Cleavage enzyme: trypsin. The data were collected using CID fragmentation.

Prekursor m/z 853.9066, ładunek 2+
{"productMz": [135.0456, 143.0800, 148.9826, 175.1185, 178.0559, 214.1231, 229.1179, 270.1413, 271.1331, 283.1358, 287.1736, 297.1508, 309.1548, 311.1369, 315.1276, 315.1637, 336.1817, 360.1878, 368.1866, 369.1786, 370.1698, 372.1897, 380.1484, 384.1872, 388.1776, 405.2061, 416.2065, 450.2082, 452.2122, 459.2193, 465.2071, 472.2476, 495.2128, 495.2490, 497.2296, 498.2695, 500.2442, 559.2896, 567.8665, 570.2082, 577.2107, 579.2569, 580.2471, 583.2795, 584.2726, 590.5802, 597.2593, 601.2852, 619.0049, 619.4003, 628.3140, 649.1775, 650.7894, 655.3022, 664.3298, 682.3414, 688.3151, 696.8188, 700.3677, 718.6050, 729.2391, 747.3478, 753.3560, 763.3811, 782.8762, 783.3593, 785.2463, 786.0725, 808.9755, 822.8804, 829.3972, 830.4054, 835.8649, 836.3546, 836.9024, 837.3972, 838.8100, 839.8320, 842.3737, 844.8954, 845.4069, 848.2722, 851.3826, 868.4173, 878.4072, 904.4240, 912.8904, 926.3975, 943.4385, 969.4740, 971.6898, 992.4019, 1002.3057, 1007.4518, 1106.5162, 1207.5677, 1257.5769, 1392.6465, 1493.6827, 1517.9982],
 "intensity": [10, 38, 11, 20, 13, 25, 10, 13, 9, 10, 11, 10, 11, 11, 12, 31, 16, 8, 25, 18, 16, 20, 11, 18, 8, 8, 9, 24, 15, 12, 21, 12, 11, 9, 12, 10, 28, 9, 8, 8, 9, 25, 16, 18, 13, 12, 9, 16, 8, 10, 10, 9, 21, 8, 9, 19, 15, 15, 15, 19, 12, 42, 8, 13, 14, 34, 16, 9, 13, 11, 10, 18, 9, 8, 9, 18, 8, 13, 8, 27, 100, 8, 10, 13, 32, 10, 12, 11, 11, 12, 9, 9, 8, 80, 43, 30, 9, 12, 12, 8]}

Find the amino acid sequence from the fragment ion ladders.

With m/z 853.9066 and charge 2+, the precursor has a neutral mass of 1705.799 Da.

The y series is read from the C-terminus and starts from water plus a proton (19.018):
y1 175.1185: +156.1007 = R
y3 450.2082: +275.0897 = a gap that may be M(+15.99) + Q (this step gives no order)
y4 579.2569: +129.0487 = E
y6 763.3811: +184.1242 = a gap that may be A + L/I (this step gives no order)
y7 878.4072: +115.0261 = D
y8 1007.4518: +129.0446 = E
y9 1106.5162: +99.0644 = V
y10 1207.5677: +101.0515 = T
y12 1392.6465: +185.0788 = a gap that may be A + N, or G + Q (this step gives no order)
y13 1493.6827: +101.0362 = T
From the last y ion to the intact peptide (MH+): 213.12 = a gap that may be G + R, or N + V (this step gives no order)

The b ions, taken from the N-terminus, build up from a proton (1.007):
b2 143.0800: +142.0727 = perhaps A + A
b4 315.1637: +172.0837 = a gap that may be A + T (this step gives no order)
b5 372.1897: +57.0260 = G
b6 500.2442: +128.0545 = Q
b7 601.2852: +101.0410 = T
b8 700.3677: +99.0825 = V
b9 829.3972: +129.0295 = E
b? 1257.5769: +428.1797 = residues not identified by this step
From: last b ion; to: whole peptide (MH+ - H2O); difference: 431.22 = residues not identified by this step

Between the cleavages of b 143.0800 and y 1493.6827, by the precursor mass: 71.05 = A

Partial sequence: <gap 142.0727>ATGQTVED<gap 184.1242>E<gap 275.0897>R.

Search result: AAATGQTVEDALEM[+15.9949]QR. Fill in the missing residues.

142.0727: AA, 142.074 by calculation
184.1242: AL, 184.121 by calculation
275.0897: M[+15.9949]Q, 275.094 by calculation
The peptide's calculated mass is 1705.794 Da.

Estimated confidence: almost certain, 99%
Identified fragments: 143.0800 b2; 175.1185 y1; 229.1179 internal-VE; 287.1736 a4; 297.1508 b4-H2O; 315.1637 b4; 372.1897 b5; 450.2082 y3; 472.2476 a6; 495.2128 y8-H2O++; 500.2442 b6; 579.2569 y4; 583.2795 b7-H2O; 584.2726 b7-NH3; 601.2852 b7; 682.3414 b8-H2O; 688.3151 y12-NH3++; 696.8188 y12++; 700.3677 b8; 747.3478 y13++; 763.3811 y6; 782.8762 y14++; 829.3972 b9; 844.8954 p-H2O++; 845.4069 p-NH3++; 878.4072 y7; 1007.4518 y8; 1106.5162 y9; 1207.5677 y10; 1257.5769 b13; 1392.6465 y12; 1493.6827 y13